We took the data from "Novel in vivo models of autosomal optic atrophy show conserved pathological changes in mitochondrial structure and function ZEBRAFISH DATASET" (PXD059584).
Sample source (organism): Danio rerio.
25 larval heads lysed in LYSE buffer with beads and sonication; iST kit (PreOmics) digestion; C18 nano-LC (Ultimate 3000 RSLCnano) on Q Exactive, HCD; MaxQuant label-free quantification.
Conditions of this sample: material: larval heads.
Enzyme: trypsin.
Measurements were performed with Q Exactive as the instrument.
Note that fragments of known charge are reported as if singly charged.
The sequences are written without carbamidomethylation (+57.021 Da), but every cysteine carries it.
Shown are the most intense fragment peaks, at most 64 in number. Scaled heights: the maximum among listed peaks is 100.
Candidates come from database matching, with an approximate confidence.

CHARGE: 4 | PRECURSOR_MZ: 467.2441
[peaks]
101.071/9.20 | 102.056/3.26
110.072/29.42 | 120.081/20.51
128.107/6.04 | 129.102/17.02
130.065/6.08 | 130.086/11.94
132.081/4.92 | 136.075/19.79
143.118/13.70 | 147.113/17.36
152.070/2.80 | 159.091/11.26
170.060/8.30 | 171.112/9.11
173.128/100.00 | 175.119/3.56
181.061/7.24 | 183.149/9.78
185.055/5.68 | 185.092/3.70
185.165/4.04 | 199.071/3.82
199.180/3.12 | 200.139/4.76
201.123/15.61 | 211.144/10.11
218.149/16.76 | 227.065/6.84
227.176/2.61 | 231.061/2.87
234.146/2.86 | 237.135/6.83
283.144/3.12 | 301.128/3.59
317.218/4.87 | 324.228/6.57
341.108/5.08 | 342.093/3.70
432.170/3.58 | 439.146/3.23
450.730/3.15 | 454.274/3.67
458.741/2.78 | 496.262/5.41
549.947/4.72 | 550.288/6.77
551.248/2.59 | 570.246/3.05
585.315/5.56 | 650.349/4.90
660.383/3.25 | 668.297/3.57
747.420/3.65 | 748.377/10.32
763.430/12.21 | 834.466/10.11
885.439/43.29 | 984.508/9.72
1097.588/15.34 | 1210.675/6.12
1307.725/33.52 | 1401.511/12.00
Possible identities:
  SIQDDPLLVHYMHVAK 0.99
Modifications: none | Theoretical neutral mass: 1864.9506 Da | Precursor error: -1.7 ppm | Matched intensity: 70% | Bonds covered: 12 of 15 | From protein: Nebulin isoform X1 (neb, A0AC58GGB3) | Residues: 1808-1823 | Taxon: Danio rerio | Stretches of unproven order: S1-I2, Q3-D5
Ions assigned: 173.128 a2 | 885.439 y7 | 1307.725 y11 | 110.072 H immonium | 136.075 Y immonium | 147.113 y1 | 129.102 y1-H2O | 218.149 y2 | 201.123 b2 | 1097.588 y9 | 143.118 int(VA-CO) | 130.086 y1-NH3 | 748.377 y6 | 211.144 int(PL) | 183.149 int(PL-CO) | 984.508 y8 | 101.071 Q immonium | 171.112 int(VA) | 237.135 int(VH) | 324.228 int(PLL) | 1210.675 y10 | 585.315 y5 | 317.218 y3 | 200.139 y2-H2O | 454.274 y4 | 301.128 int(HY) | 432.170 int(HYM) | 199.180 int(LL-CO) | 231.061 int(DD) | 227.176 int(LL)